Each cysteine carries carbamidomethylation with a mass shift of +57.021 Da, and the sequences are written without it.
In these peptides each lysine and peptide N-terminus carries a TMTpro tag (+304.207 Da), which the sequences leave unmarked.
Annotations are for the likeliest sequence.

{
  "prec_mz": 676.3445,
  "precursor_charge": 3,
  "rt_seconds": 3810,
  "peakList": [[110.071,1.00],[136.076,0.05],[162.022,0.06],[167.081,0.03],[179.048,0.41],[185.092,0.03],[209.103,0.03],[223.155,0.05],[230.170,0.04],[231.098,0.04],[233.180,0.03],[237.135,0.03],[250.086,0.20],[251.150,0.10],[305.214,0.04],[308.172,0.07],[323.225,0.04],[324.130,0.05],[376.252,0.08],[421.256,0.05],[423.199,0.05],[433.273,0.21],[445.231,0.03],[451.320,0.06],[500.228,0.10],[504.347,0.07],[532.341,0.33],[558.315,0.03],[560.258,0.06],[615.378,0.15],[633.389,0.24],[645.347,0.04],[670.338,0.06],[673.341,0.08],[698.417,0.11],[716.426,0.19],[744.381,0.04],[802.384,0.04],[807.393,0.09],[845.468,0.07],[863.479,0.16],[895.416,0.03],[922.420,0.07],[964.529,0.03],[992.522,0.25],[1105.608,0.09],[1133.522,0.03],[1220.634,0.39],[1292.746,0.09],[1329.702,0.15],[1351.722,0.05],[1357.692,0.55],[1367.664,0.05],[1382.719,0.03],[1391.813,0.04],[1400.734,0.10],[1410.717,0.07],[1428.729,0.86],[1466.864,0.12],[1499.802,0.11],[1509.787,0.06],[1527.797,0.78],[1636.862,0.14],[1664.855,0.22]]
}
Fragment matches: 179.048 [y1 +C], 250.086 [y2 +A], 500.228 [y4 +HL], 670.338 [y6 +AV], 807.393 [y7 +H], 922.420 [y8 +D], 376.252 [b1 +A], 433.273 [b2 +G], 532.341 [b3 +V], 633.389 [b4 +T], 863.479 [b6 +TE], 992.522 [b7 +E], 1105.608 [b8 +I], 1220.634 [b9 +D], 1357.692 [b10 +H], 1428.729 [b11 +A], 1527.797 [b12 +V], 1664.855 [b13 +H], 615.378 [b4-H2O], 716.426 [b5-H2O], 845.468 [b6-H2O], 1410.717 [b11-H2O], 1509.787 [b12-H2O], 504.347 [a3], 964.529 [a7], 1329.702 [a10], 1400.734 [a11], 1499.802 [a12], 1636.862 [a13], 209.103 [int HA], 223.155 [int HL-CO], 231.098 [int TE], 237.135 [int VH], 251.150 [int HL], 308.172 [int HAV], 324.130 [int DHA], 421.256 [int AVHL], 423.199 [int DHAV], 445.231 [int HAVH], 110.071 [immonium H], 305.214 [tag ion]
Top hit: AGVTTEEIDHAVHLAC, probability 99%
PTMs: only the fixed ones
Formula: C80[13C]7H140N22[15N]2O29S
Calculated mass: 2026.0114 Da
Precursor mass error: +0.1 ppm
Bonds covered: 14 of 15
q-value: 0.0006
Precursor neutral mass: 2026.012 Da
Order not fixed by the main ion series: T5-E6

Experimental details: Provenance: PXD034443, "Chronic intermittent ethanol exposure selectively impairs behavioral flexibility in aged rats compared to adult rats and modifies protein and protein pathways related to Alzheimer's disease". The sample derives from Rattus norvegicus. Conditions of this sample: material: hippocampus; time: aged (70 weeks old at start); tmt mix: ethanol gavage and water gavage rats; fraction: 12. enzyme=trypsin. These spectra were measured on Q Exactive HF.